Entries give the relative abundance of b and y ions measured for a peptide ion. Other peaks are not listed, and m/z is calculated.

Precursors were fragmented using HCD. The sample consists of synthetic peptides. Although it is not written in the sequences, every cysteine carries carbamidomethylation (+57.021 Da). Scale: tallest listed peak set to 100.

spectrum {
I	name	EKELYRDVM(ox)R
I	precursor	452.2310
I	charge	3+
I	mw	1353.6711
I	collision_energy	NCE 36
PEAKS
pic 517.269 intensité 100 "b8^2+"
pic 549.274 intensité 17 "y8^2+"
pic 175.119 intensité 13 "y1"
pic 484.753 intensité 10 "y7^2+"
pic 428.211 intensité 6 "y6^2+"
pic 421.223 intensité 3 "y3"
pic 536.250 intensité 3 "y4"
pic 346.679 intensité 2 "y5^2+"
pic 613.322 intensité 2 "y9^2+"
pic 322.154 intensité 1 "y2"
pic 387.187 intensité 1 "b3"
}

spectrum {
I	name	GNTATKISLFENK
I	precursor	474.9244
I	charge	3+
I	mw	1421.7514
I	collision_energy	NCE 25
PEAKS
pic 626.351 intensité 100 "y11^2+"
pic 575.827 intensité 64 "y10^2+"
pic 537.267 intensité 62 "y4"
pic 540.308 intensité 47 "y9^2+"
pic 737.383 intensité 42 "y6"
pic 172.072 intensité 30 "b2"
pic 261.156 intensité 24 "y2"
pic 650.351 intensité 24 "y5"
pic 850.467 intensité 21 "y7"
pic 390.198 intensité 15 "y3"
pic 269.137 intensité 12 "y4^2+"
pic 489.785 intensité 12 "y8^2+"
pic 273.119 intensité 10 "b3"
pic 325.679 intensité 6 "y5^2+"
pic 147.113 intensité 4 "y1"
pic 369.195 intensité 4 "y6^2+"
pic 573.299 intensité 4 "b6"
pic 686.383 intensité 4 "b7"
pic 773.415 intensité 3 "b8"
pic 978.562 intensité 3 "y8"
pic 425.737 intensité 2 "y7^2+"
pic 1079.609 intensité 2 "y9"
pic 445.204 intensité 1 "b5"
}

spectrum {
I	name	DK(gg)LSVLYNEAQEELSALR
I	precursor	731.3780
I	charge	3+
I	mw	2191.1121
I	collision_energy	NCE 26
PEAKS
pic 817.441 intensité 100 "y7"
pic 945.500 intensité 82 "y8"
pic 446.272 intensité 68 "y4"
pic 688.399 intensité 65 "y6"
pic 770.441 intensité 56 "b6"
pic 1016.537 intensité 52 "y9"
pic 559.356 intensité 47 "y5"
pic 933.504 intensité 40 "b7"
pic 657.357 intensité 35 "b5"
pic 588.798 intensité 31 "b9^2+"
pic 471.256 intensité 24 "b3"
pic 359.240 intensité 22 "y3"
pic 358.172 intensité 20 "b2"
pic 1176.589 intensité 19 "b9"
pic 711.847 intensité 18 "y12^2+"
pic 1247.627 intensité 18 "b10"
pic 175.119 intensité 17 "y1"
pic 288.203 intensité 15 "y2"
pic 768.389 intensité 15 "y13^2+"
pic 1047.547 intensité 14 "b8"
pic 473.254 intensité 13 "y8^2+"
pic 1145.580 intensité 13 "y10"
pic 630.315 intensité 12 "y11^2+"
pic 1259.623 intensité 12 "y11"
pic 752.868 intensité 11 "b12^2+"
pic 558.288 intensité 10 "b4"
pic 624.317 intensité 10 "b10^2+"
pic 524.277 intensité 8 "b8^2+"
pic 508.772 intensité 7 "y9^2+"
pic 467.256 intensité 5 "b7^2+"
pic 409.224 intensité 4 "y7^2+"
pic 917.447 intensité 4 "b15^2+"
pic 917.981 intensité 4 "y16^2+"
pic 1375.685 intensité 4 "b11"
pic 861.439 intensité 3 "y15^2+"
}

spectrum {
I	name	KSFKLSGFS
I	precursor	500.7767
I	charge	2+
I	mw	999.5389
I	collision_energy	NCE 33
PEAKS
pic 872.451 intensité 100 "y8"
pic 106.050 intensité 50 "y1"
pic 785.419 intensité 47 "y7"
pic 253.118 intensité 43 "y2"
pic 638.351 intensité 43 "y6"
pic 895.504 intensité 30 "b8"
pic 363.203 intensité 27 "b3"
pic 491.298 intensité 27 "b4"
pic 748.435 intensité 27 "b7"
pic 510.256 intensité 17 "y5"
pic 604.382 intensité 17 "b5"
pic 216.134 intensité 13 "b2"
pic 448.255 intensité 13 "b8^2+"
pic 691.414 intensité 13 "b6"
pic 374.721 intensité 7 "b7^2+"
pic 397.172 intensité 7 "y4"
pic 310.140 intensité 3 "y3"
}

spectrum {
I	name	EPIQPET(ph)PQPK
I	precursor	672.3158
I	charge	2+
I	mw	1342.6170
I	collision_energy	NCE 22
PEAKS
pic 876.386 intensité 100 "y7"
pic 469.277 intensité 12 "y4"
pic 244.166 intensité 11 "y2"
pic 502.726 intensité 8 "y8^2+"
pic 468.245 intensité 7 "b4"
pic 559.268 intensité 7 "y9^2+"
pic 650.291 intensité 6 "y5"
pic 438.697 intensité 5 "y7^2+"
pic 1100.466 intensité 4 "b9"
pic 607.794 intensité 3 "y10^2+"
pic 1004.445 intensité 2 "y8"
pic 1117.529 intensité 2 "y9"
pic 227.103 intensité 1 "b2"
pic 340.187 intensité 1 "b3"
pic 779.333 intensité 1 "y6"
pic 875.355 intensité 1 "b7"
}

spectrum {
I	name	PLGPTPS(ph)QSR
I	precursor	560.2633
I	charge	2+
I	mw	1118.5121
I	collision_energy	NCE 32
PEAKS
pic 211.144 intensité 100 "b2"
pic 909.383 intensité 85 "y8"
pic 268.166 intensité 68 "b3"
pic 654.261 intensité 34 "y5"
pic 175.119 intensité 33 "y1"
pic 426.684 intensité 26 "y7^2+"
pic 455.195 intensité 20 "y8^2+"
pic 852.361 intensité 20 "y7"
pic 327.634 intensité 18 "y5^2+"
pic 1022.467 intensité 18 "y9"
pic 262.151 intensité 17 "y2"
pic 390.210 intensité 16 "y3"
}

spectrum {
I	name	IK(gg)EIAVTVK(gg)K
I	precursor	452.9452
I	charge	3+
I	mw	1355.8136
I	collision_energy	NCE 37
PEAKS
pic 389.251 intensité 100 "y2"
pic 589.367 intensité 61 "y4"
pic 669.393 intensité 36 "b5"
pic 485.272 intensité 35 "b3"
pic 488.319 intensité 32 "y3"
pic 598.356 intensité 21 "b4"
pic 688.435 intensité 11 "y5"
pic 356.229 intensité 10 "b2"
pic 147.113 intensité 8 "y1"
pic 759.472 intensité 4 "y6"
pic 768.461 intensité 4 "b6"
pic 295.187 intensité 2 "y4^2+"
pic 869.509 intensité 1 "b7"
}

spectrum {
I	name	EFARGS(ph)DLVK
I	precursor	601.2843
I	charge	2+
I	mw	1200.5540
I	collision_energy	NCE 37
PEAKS
pic 147.113 intensité 100 "y1"
pic 246.181 intensité 19 "y2"
pic 843.303 intensité 12 "b7"
pic 359.265 intensité 9 "y3"
pic 956.387 intensité 9 "b8"
pic 561.278 intensité 8 "b5"
}

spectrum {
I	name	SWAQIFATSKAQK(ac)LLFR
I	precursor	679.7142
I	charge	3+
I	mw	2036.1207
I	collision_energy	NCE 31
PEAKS
pic 726.422 intensité 100 "y12^2+"
pic 882.512 intensité 98 "y15^2+"
pic 274.119 intensité 87 "b2"
pic 917.557 intensité 56 "y7"
pic 782.964 intensité 54 "y13^2+"
pic 652.888 intensité 42 "y11^2+"
pic 846.993 intensité 33 "y14^2+"
pic 617.369 intensité 27 "y10^2+"
pic 345.156 intensité 25 "b3"
pic 1132.684 intensité 22 "y9"
pic 1233.731 intensité 19 "y10"
pic 846.520 intensité 17 "y6"
pic 1045.652 intensité 16 "y8"
pic 1304.769 intensité 15 "y11"
pic 473.214 intensité 14 "b4"
pic 175.119 intensité 13 "y1"
pic 566.846 intensité 13 "y9^2+"
pic 435.271 intensité 12 "y3"
pic 718.461 intensité 12 "y5"
pic 322.187 intensité 9 "y2"
pic 523.329 intensité 9 "y8^2+"
pic 548.355 intensité 9 "y4"
pic 1451.837 intensité 8 "y12"
}

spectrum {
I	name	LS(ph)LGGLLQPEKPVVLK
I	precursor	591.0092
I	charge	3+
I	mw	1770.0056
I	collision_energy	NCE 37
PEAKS
pic 909.577 intensité 100 "y8"
pic 555.386 intensité 34 "y5"
pic 147.113 intensité 17 "y1"
pic 260.197 intensité 16 "y2"
pic 683.481 intensité 14 "y6"
pic 455.292 intensité 12 "y8^2+"
pic 689.427 intensité 11 "y13^2+"
pic 1150.719 intensité 9 "y10"
pic 1037.635 intensité 8 "y9"
pic 359.265 intensité 6 "y3"
pic 281.090 intensité 5 "b2"
pic 812.524 intensité 5 "y7"
pic 660.916 intensité 3 "y12^2+"
}